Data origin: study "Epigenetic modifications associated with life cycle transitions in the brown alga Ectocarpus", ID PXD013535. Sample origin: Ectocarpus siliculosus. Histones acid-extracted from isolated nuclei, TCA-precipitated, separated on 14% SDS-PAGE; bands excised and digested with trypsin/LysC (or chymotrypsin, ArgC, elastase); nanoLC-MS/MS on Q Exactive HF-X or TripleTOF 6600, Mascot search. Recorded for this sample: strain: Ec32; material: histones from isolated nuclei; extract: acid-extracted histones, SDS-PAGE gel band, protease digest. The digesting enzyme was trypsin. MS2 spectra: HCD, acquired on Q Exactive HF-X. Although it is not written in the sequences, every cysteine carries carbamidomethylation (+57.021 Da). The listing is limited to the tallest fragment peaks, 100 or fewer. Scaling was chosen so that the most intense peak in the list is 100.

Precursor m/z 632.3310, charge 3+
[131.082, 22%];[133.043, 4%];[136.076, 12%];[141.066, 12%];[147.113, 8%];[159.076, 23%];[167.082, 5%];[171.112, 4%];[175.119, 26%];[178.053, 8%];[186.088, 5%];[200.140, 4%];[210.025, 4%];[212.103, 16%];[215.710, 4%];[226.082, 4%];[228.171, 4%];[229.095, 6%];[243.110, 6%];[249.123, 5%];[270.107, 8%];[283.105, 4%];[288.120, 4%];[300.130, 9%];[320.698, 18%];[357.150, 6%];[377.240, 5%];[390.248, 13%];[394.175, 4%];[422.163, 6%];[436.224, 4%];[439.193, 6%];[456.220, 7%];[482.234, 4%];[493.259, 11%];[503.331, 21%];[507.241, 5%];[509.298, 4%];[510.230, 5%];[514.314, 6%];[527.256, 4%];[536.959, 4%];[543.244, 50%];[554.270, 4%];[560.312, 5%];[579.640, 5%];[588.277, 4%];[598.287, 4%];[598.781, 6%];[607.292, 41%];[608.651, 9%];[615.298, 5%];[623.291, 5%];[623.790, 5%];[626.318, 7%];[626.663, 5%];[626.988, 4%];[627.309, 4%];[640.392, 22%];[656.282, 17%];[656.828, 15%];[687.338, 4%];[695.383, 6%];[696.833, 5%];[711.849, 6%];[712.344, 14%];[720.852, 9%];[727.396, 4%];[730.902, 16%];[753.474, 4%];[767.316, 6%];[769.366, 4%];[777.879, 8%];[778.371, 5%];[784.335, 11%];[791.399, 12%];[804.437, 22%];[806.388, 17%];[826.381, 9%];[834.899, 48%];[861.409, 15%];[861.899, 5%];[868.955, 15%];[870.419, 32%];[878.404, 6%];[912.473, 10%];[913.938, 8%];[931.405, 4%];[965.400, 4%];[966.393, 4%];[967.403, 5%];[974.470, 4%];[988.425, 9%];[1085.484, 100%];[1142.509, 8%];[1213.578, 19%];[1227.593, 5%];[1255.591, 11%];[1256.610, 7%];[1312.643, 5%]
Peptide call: ASEFATRDYTIHLSKR, high, 99%
Modified residues: none | Theoretical neutral mass: 1893.9697 Da | Precursor mass error: +0.8 ppm | From protein: 60S ribosomal protein L31 (Esi_0141_0063, D8LF70) | Residues: 7-22 | Protein's organism: Ectocarpus siliculosus | Neutral mass: 1893.971 Da | Residues the ladder does not order: T6-D8, Y9-T10, S14-K15
Fragment annotation: y1+ 175.119, b2+ 159.076, y13++ 804.437, y5+ 640.392, a2+ 131.082, y4+ 503.331, y5++ 320.698, y12++ 730.902, y14++ 868.955, y3+ 390.248, b2-H2O+ 141.066, immonium Y 136.076, b11+ 1255.591, y15++ 912.473, y15+++ 608.651, b10+ 1142.509, b3-H2O+ 270.107, b8+ 878.404, y11++ 695.383, y6++ 377.240, a11+ 1227.593, y14+++ 579.640, b12++ 696.833, y6+ 753.474, b3+ 288.120, y8++ 509.298